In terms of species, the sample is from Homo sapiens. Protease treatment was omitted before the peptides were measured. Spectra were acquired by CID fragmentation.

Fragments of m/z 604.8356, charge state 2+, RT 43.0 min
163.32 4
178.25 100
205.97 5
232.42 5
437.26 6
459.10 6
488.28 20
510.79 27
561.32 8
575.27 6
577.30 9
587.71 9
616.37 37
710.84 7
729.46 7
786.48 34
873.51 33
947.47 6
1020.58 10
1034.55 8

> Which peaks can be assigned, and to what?
* 437.26 = y(8)^2
* 488.28 = y(4)
* 510.79 = y(9)^2
* 561.32 = y(10)^2
* 575.27 = b(6)-H2O
* 616.37 = y(5)
* 729.46 = y(6)
* 786.48 = y(7)
* 873.51 = y(8)
* 1020.58 = y(9)
* 1034.55 = b(10)

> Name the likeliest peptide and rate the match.
STFSGIKELAR
Probability correct: 0.99

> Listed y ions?
y4, y5, y6, y7, y8, y9 and y10.

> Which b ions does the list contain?
b10.

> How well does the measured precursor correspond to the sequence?
The calculated value is m/z 604.8353, and the resulting error is +0.5 ppm.

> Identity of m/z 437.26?
m/z 437.26 is y(8)^2: the last 8 residues (SGIKELAR), charge 2+.